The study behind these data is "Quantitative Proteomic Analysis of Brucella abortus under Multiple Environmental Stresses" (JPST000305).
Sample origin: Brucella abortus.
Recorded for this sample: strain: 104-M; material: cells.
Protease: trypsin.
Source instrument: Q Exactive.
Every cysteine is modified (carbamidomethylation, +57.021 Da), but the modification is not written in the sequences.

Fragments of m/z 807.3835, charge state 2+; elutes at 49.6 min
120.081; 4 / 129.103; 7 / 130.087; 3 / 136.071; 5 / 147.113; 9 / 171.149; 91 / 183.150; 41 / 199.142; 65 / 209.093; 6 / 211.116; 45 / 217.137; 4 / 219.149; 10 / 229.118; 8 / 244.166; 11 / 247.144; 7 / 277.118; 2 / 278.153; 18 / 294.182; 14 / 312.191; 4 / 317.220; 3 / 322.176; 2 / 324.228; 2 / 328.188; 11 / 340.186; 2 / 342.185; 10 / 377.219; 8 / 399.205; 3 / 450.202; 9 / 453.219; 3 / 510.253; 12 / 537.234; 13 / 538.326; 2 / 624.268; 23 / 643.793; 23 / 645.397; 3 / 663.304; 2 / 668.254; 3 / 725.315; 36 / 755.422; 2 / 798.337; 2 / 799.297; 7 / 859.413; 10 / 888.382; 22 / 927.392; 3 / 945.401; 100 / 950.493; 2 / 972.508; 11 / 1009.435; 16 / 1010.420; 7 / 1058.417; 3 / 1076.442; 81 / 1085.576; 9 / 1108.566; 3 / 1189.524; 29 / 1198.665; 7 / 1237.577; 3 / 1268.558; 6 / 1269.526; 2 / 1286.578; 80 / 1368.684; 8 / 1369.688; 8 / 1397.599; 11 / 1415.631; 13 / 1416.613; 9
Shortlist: {"VVEPLMGYTSSGDMK": "99%"}
Molecular formula: C69H112N16O24S2 | Calculated monoisotopic mass: 1612.7477 Da | Mass error: +3.0 ppm | Explained intensity: 70% | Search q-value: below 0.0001 | Protein's organism: Brucella abortus | Residues whose order the peaks leave open: G12-D13
Fragment matches: y9 = 945.401, a2 = 171.149, y10 = 1076.442, y12 = 1286.578, b2 = 199.142, y7 = 725.315, y11 = 1189.524, y6 = 624.268, y12(2+) = 643.793, y8 = 888.382, y2 = 278.153, y5 = 537.234, y13 = 1415.631, b3 = 328.188, y13-H2O = 1397.599, internal PLM = 342.185, y1 = 147.113, y4 = 450.202, internal VE = 229.118, y1-H2O = 129.103, y12-H2O = 1268.558, internal PLMG = 399.205, y1-NH3 = 130.087, y9-H2O = 927.392, internal EPL = 340.186, internal EPL-H2O = 322.176, b5 = 538.326